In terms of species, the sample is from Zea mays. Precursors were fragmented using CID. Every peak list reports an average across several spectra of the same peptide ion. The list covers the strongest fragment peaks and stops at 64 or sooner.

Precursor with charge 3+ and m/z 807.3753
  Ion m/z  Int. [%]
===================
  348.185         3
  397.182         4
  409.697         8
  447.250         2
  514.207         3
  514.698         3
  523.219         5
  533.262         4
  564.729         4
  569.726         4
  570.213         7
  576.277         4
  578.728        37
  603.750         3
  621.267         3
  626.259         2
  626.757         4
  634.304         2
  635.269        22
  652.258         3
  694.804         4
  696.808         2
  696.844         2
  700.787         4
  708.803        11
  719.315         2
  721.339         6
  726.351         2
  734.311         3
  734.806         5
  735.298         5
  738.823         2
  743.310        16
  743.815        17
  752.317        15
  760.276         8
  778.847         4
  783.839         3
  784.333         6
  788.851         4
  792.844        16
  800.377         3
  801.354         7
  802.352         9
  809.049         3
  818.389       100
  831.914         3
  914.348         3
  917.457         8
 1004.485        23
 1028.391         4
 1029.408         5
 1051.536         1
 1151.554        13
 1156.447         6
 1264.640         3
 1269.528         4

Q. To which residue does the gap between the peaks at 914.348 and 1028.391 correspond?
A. The gap amounts to 114.043; the matching residue is asparagine (N) at residue mass 114.043.

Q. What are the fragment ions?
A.
- y5, 533.262
- y6, 634.304
- y7, 721.339
- y8, 818.389
- y8++, 409.697
- y9, 917.457
- y10, 1004.485
- y11, 1151.554
- y11++, 576.277
- y12, 1264.640
- y13++, 696.844
- b6, 760.276
- b8, 914.348
- b9, 1028.391
- b9++, 514.698
- b10, 1156.447
- b10++, 578.728
- b11, 1269.528
- b11++, 635.269
- b12++, 708.803
- b13++, 752.317
- y8-H2O, 800.377
- b10-H2O++, 569.726
- b10-NH3++, 570.213
- b11-H2O++, 626.259
- b11-NH3++, 626.757
- b13-H2O++, 743.310
- b14-H2O++, 792.844
- parent-H2O+++, 801.354
- int. LFS, 348.185
- int. PGNQ, 397.182
- int. LFSV, 447.250
- b13-H2O++ iso1, 743.815
- b9 iso1, 1029.408

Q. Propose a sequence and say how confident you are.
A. QYEHSDPGNQLFSVPSTSQGNK
Reliability: confident

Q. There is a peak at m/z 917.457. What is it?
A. The m/z 917.457 peak is y9, meaning the last 9 residues (VPSTSQGNK), charge 1+.

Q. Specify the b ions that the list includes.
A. b6, b8, b9, b10, b11, b12 and b13.